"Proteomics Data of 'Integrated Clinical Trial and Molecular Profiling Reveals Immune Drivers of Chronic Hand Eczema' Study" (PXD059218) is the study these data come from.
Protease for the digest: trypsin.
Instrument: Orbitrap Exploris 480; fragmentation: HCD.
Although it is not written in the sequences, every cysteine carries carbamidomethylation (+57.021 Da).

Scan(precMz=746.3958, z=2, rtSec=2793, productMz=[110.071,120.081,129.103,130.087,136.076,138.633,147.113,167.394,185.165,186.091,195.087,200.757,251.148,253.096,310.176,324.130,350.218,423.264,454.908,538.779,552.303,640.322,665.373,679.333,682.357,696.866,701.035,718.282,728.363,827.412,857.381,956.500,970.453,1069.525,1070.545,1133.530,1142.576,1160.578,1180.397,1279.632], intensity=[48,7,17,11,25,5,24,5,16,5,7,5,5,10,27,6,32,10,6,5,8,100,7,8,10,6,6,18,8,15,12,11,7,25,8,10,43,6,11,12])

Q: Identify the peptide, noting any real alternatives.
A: VLHGEQYLELYK
Confidence in the match: 99%
Close rivals: nothing close

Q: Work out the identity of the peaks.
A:
* 110.071 = Imm-H
* 129.103 = y(1)-H2O
* 130.087 = y(1)-NH3
* 136.076 = Imm-Y
* 147.113 = y(1)
* 185.165 = a(2)
* 195.087 = HG internal
* 251.148 = LH internal
* 310.176 = y(2)
* 324.130 = HGE internal
* 350.218 = b(3)
* 423.264 = y(3)
* 552.303 = y(4)
* 640.322 = y(10)++
* 696.866 = y(11)++
* 827.412 = b(7)
* 956.500 = y(7)
* 1069.525 = b(9)
* 1142.576 = y(9)
* 1279.632 = y(10)

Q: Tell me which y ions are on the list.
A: y1, y2, y3, y4, y7, y9, y10 and y11.

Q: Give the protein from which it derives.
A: Peroxisomal multifunctional enzyme type 2 (HSD17B4, P51659), residues 404 to 415.

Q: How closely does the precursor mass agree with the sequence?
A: Computed m/z 746.3957, giving +0.1 ppm error.

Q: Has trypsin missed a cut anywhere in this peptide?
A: No, none.